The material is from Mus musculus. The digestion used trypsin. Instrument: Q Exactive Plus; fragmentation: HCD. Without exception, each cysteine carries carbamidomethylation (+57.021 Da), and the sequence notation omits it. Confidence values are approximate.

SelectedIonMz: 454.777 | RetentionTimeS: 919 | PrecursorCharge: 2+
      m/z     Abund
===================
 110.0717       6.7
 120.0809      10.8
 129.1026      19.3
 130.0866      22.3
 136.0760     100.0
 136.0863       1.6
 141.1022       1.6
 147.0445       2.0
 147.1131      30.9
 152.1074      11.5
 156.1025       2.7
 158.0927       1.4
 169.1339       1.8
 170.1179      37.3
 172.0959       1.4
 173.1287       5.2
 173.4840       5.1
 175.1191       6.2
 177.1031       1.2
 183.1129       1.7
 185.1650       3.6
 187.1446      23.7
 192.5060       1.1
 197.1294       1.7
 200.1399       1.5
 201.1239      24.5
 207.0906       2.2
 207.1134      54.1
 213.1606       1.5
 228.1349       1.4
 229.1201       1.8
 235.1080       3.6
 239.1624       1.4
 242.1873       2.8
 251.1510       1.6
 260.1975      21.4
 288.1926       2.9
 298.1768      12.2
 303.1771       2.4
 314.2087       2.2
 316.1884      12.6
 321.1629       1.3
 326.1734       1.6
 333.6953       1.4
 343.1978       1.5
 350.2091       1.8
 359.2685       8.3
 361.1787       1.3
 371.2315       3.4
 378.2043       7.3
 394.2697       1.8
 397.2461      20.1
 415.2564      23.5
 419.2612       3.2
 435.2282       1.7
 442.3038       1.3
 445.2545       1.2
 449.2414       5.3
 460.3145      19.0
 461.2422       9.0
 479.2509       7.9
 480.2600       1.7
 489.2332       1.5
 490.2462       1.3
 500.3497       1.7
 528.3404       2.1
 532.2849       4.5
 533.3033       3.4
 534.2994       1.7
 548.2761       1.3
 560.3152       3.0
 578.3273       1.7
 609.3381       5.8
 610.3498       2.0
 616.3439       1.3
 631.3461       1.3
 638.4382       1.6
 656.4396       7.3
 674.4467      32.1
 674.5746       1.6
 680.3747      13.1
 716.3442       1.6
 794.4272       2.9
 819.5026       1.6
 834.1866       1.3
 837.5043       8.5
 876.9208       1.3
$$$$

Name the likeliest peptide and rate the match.
AYK[hydroxyisobutyryl]TVIK
How sure: high, 90%
Other candidates: none found

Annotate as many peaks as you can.
Imm-Y: 136.0760
a2: 207.1134
y5: 674.4467
y1: 147.1131
internal-TV: 201.1239
internal-K[hydroxyisobutyryl]TV: 415.2564
y1-NH3: 130.0866
y2: 260.1975
internal-K[hydroxyisobutyryl]TV-H2O: 397.2461
y1-H2O: 129.1026
y4: 460.3145
internal-K[hydroxyisobutyryl]T: 316.1884
internal-K[hydroxyisobutyryl]T-H2O: 298.1768
internal-YK[hydroxyisobutyryl]T-H2O: 461.2422
y6: 837.5043
y3: 359.2685
internal-YK[hydroxyisobutyryl]T: 479.2509
internal-YK[hydroxyisobutyryl]: 378.2043
y5-H2O: 656.4396
b3: 449.2414
internal-TV-CO: 173.1287
internal-VI-CO: 185.1650
b2: 235.1080
y6^2: 419.2612
internal-K[hydroxyisobutyryl]T-CO: 288.1926
y2-H2O: 242.1873
internal-TVI: 314.2087
internal-K[hydroxyisobutyryl]TVI: 528.3404
internal-YK[hydroxyisobutyryl]-CO: 350.2091
internal-TV-H2O: 183.1129
y6-H2O: 819.5026
internal-VI: 213.1606
b5-H2O: 631.3461
y4-H2O: 442.3038